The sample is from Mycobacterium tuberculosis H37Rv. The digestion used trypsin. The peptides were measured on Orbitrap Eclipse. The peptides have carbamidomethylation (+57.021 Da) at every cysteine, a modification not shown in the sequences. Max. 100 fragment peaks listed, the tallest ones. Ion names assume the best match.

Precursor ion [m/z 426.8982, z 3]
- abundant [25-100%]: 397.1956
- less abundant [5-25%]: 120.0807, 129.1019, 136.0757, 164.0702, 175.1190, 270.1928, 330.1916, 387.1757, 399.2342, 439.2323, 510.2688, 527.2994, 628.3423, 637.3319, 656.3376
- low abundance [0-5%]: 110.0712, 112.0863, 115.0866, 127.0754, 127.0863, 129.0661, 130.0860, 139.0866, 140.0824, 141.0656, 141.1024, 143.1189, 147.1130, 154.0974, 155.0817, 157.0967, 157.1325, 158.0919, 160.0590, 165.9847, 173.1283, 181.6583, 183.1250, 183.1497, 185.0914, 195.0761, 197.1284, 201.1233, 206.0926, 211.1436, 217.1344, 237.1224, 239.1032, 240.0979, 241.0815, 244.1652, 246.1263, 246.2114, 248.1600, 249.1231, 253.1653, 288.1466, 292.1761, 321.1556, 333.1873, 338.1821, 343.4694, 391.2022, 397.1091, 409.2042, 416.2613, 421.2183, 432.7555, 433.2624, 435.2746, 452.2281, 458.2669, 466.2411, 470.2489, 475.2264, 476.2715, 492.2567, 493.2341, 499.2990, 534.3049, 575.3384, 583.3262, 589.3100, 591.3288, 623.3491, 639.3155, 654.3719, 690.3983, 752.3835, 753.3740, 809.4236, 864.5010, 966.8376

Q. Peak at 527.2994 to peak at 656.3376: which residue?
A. A gap of 129.0382 fits glutamate (E), residue mass 129.0426.

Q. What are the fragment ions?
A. 510.2688 -> y4 | 656.3376 -> b6 | 175.1190 -> y1 | 628.3423 -> a6 | 527.2994 -> b5 | 136.0757 -> Y immonium | 399.2342 -> int RLE | 439.2323 -> y3 | 623.3491 -> y5 | 158.0919 -> y1-NH3 | 752.3835 -> y6 | 492.2567 -> y4-H2O | 321.1556 -> y2-NH3 | 338.1821 -> y2 | 499.2990 -> a5 | 421.2183 -> p-NH3^3 | 639.3155 -> b6-NH3 | 809.4236 -> y7 | 493.2341 -> y4-NH3 | 112.0863 -> R-NH3 immonium

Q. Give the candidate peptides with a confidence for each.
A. ARLEGEIATYR
Conf.: 99%